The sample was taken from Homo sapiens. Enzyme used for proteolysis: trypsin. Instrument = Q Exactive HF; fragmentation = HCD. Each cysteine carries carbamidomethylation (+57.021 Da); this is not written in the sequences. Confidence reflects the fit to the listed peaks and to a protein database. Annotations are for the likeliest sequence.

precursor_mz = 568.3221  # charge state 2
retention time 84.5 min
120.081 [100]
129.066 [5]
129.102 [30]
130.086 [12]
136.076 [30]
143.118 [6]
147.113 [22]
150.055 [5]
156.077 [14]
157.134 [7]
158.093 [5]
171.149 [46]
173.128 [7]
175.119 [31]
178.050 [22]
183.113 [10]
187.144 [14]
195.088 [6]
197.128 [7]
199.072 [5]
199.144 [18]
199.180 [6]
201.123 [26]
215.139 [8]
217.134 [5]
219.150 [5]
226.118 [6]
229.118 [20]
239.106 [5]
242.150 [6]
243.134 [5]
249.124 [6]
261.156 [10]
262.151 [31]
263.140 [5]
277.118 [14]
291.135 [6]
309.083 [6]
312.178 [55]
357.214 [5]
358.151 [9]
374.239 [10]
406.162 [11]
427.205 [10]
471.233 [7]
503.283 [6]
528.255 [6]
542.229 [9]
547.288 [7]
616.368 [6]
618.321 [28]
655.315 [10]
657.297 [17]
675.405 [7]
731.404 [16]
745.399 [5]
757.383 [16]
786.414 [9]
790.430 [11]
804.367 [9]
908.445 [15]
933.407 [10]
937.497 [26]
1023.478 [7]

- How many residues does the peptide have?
  Residue count: 10.

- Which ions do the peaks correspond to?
  120.081 = immonium F; 171.149 = a2; 129.102 = y1-H2O; 937.497 = y8; 147.113 = y1; 199.144 = b2; 130.086 = y1-NH3; 790.430 = y7; 374.239 = y3; 675.405 = y6; 357.214 = y3-NH3

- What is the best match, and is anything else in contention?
  VVFDTSLQVK
Estimated confidence: 99%
Competing matches: none close

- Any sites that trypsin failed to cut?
  There are none.

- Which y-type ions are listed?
  y1, y3, y6, y7 and y8.